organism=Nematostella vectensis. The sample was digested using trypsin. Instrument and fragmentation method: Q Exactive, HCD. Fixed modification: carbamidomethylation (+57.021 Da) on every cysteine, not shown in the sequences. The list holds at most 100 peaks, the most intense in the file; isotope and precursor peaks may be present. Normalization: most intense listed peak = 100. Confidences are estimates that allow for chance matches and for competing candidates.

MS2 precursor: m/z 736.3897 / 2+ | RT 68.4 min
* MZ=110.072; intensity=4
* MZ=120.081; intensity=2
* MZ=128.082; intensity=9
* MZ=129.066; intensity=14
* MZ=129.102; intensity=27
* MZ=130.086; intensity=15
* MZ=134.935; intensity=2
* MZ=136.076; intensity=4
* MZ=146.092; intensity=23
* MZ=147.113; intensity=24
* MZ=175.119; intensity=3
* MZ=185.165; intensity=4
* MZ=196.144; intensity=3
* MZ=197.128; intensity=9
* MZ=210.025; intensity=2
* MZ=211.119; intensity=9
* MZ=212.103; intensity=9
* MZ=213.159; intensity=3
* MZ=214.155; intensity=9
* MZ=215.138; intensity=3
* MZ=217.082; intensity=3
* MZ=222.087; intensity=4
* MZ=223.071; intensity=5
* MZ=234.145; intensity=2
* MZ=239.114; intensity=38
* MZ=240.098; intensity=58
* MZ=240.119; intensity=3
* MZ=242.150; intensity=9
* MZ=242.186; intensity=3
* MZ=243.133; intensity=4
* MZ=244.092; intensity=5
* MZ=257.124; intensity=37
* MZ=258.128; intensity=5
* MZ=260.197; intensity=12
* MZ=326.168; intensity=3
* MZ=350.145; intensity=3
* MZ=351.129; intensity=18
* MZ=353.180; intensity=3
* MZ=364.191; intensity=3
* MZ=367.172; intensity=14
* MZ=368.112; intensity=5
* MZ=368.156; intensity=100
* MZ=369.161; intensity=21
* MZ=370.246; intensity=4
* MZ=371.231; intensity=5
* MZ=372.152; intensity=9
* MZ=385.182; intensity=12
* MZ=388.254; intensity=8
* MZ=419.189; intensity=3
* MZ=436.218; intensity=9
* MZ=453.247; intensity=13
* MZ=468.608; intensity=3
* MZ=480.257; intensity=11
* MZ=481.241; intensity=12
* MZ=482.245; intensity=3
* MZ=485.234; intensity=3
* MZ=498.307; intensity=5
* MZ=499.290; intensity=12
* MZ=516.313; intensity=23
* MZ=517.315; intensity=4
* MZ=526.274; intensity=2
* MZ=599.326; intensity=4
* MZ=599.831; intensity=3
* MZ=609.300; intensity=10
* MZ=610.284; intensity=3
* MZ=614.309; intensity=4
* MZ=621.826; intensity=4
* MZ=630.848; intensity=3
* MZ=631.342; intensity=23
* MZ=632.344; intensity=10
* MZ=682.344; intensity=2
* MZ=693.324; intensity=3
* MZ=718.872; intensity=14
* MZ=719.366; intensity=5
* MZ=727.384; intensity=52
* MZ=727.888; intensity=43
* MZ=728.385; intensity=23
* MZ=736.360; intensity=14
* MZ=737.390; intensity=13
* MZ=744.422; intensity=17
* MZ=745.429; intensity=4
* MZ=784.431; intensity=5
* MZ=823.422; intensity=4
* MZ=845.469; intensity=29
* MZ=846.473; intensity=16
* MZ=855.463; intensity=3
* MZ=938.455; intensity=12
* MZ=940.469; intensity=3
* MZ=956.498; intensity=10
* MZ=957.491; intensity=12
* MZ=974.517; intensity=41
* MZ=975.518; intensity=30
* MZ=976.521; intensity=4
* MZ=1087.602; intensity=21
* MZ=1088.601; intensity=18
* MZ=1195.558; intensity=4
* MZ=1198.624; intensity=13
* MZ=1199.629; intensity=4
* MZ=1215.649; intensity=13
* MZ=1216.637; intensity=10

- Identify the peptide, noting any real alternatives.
  QQQIETLDQQLK
ID confidence: secure, 99%

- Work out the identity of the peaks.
    368.156 b3-17
  240.098 b2-17
  727.384 parent-18(2+)
  727.888 parent-18(2+) isotope
  974.517 y8
  239.114 b2-18
  257.124 b2
  975.518 y8 isotope
  845.469 y7
  129.102 y1-18
  147.113 y1
  516.313 y4
  728.385 parent-18(2+) 2nd isotope
  631.342 y5
  369.161 b3-17 isotope
  1087.602 y9
  1088.601 y9 isotope
  744.422 y6
  846.473 y7 isotope
  130.086 y1-17
  367.172 b3-18
  1198.624 y10-17
  1215.649 y10
  499.290 y4-17
  957.491 y8-17
  481.241 b4-17
  938.455 b8-18
  260.197 y2
  385.182 b3
  480.257 b4-18
  632.344 y5 isotope
  609.300 b5-18
  956.498 y8-18
  214.155 internal-QI-28
  372.152 internal-DQQ
  197.128 internal-TL-18
  242.150 internal-QI
  388.254 y3
  244.092 internal-DQ
  371.231 y3-17
  258.128 b2 isotope
  745.429 y6 isotope
  517.315 y4 isotope
  976.521 y8 2nd isotope
  370.246 y3-18
  243.133 internal-IE
  1199.629 y10-17 isotope
  823.422 b7-18
  599.326 y10-18(2+)
  1195.558 b10-17
  614.309 y5-17
  242.186 y2-18
  610.284 b5-17
  215.138 internal-TL
  599.831 y10-18(2+) isotope
  240.119 b2-18 isotope
  485.234 internal-LDQQ
  482.245 b4-17 isotope

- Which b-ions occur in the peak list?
  b2 and b3.

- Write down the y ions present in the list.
  y1, y2, y3, y4, y5, y6, y7, y8, y9 and y10.